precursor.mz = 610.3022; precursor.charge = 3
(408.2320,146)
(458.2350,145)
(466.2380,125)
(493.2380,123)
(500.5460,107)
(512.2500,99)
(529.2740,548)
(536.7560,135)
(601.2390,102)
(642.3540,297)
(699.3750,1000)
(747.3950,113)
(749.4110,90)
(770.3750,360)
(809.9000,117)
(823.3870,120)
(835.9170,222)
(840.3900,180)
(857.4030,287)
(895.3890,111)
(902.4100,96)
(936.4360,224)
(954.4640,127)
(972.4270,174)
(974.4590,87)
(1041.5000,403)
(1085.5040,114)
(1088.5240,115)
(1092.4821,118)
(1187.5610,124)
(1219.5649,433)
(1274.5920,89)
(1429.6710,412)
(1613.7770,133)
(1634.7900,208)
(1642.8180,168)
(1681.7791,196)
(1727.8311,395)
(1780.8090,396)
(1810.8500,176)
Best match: TGGLAHSFSNSAGLASHSK (0.90)
Modified residues: none | Formula: C77H121N25O27 | Calculated monoisotopic mass: 1827.8864 Da | Share of listed intensity explained: 48% | Cleavages seen: 8 of 18 | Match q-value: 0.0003 | Source protein: Fibroin 2B (A0A8K1SRF9) | Neutral mass: 1827.885 Da | Order not shown by the fragments: L4-A5, H6-A12, S16-K19
Matched peaks: 458.2350 [y4], 529.2740 [y5], 642.3540 [y6], 699.3750 [y7], 1429.6710 [y14], 1613.7770 [y16], 835.9170 [y17++], 1727.8311 [y18], 1187.5610 [b13], 512.2500 [y5-NH3], 954.4640 [y10-NH3], 1041.5000 [y11-NH3], 1274.5920 [y13-H2O], 840.3900 [b9-H2O]

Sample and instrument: The proteins underwent trypsin digestion. Recorded on timsTOF Pro.